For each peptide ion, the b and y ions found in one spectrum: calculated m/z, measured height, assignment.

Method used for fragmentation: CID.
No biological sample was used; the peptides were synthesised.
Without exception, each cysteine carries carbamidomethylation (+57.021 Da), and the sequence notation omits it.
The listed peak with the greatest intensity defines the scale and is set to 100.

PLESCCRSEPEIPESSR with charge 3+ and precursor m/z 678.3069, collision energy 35
211.144  5 b2; 288.143  5 y5 2+; 340.187  9 b3; 349.183  4 y3; 427.219  2 b4;
452.194  3 b7 2+; 457.733  10 y8 2+; 478.226  2 y4; 495.710  2 b8 2+; 560.232  20 b9 2+;
565.770  1 y10 2+; 575.278  49 y5; 587.249  1 b5; 608.758  3 b10 2+; 643.820  2 y11 2+;
688.362  8 y6; 723.836  6 y12 2+; 729.821  19 b12 2+; 803.851  9 y13 2+; 817.405  1 y7;
842.869  2 b14 2+; 847.367  33 y14 2+; 903.381  14 b7; 911.888  100 y15 2+; 914.458  28 y8;
968.430  22 y16 2+; 1043.500  1 y9; 1119.456  16 b9; 1458.635  1 b12

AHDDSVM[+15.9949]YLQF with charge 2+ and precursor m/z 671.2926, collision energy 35
294.145  14 y2; 407.229  5 y3; 439.157  1 b4; 468.182  8 b8 2+; 524.724  31 b9 2+;
570.292  10 y4; 588.753  100 b10 2+; 625.258  9 b6; 717.328  7 y5; 772.293  17 b7;
935.356  15 b8; 1048.440  37 b9; 1176.499  6 b10

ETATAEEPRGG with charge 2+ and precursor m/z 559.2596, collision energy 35
258.132  1 y5 2+; 289.162  2 y3; 302.135  14 b3; 358.172  3 y7 2+; 386.215  93 y4;
403.182  8 b4; 408.696  2 y8 2+; 474.219  45 b5; 493.233  8 b9 2+; 515.257  58 y5;
521.744  10 b10 2+; 603.262  24 b6; 644.300  100 y6; 715.337  51 y7; 732.305  38 b7;
816.385  33 y8; 829.357  1 b8

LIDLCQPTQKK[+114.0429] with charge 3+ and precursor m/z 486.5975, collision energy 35
227.175  14 b2; 261.156  1 y1; 342.202  4 b3; 358.208  12 y5 2+; 389.251  2 y2;
422.238  2 y6 2+; 455.286  3 b4; 502.253  8 y7 2+; 517.309  4 y3; 558.795  8 y8 2+;
599.318  1 b10 2+; 615.317  4 b5; 616.309  100 y9 2+; 618.357  1 y4; 672.851  11 y10 2+;
715.410  10 y5; 743.376  3 b6